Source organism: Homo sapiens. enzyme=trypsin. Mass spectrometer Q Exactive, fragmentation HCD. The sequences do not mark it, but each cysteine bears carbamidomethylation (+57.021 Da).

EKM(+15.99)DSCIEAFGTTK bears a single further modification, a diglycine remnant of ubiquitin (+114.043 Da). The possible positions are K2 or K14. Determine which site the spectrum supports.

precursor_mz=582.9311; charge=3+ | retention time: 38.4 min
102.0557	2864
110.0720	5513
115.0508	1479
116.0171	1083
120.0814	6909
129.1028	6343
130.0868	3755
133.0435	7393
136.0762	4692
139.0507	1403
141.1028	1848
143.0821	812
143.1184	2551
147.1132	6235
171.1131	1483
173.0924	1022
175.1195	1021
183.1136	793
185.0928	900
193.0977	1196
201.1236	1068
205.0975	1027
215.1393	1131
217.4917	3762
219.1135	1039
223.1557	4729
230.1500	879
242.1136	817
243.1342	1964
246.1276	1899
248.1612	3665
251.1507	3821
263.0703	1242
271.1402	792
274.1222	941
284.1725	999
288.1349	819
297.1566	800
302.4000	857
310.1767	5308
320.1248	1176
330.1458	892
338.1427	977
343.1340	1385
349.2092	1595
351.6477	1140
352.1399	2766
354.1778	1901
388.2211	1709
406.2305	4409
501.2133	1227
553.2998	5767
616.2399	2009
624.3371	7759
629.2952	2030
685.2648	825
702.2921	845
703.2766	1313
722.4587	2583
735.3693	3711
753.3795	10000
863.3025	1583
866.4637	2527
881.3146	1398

The peptide is EK(+114.04)M(+15.99)DSCIEAFGTTK; the site is K2. Evidence: y_1 at 147.1132, y_6 at 624.3371 and y_7 at 753.3795. Fits K2. Does not fit K14.

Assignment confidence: 99%
Identified fragments: 753.3795 y_7, 624.3371 y_6, 133.0435 immonium C(cam), 120.0814 immonium F, 129.1028 y_1-H2O, 147.1132 y_1, 553.2998 y_5, 406.2305 y_4, 130.0868 y_1-NH3, 735.3693 y_7-H2O, 248.1612 y_2, 102.0557 a_1, 352.1399 b_5-H2O++, 866.4637 y_8, 616.2399 b_4-H2O, 243.1342 internal IE, 354.1778 b_2-H2O, 246.1276 internal CI-CO, 388.2211 y_4-H2O, 349.2092 y_3, 863.3025 b_6-H2O, 881.3146 b_6, 703.2766 b_5-H2O, 263.0703 internal M(+15.99)D, 501.2133 b_3-H2O, 215.1393 internal IE-CO, 219.1135 internal AF, 205.0975 internal FG, 274.1222 internal CI, 230.1500 y_2-H2O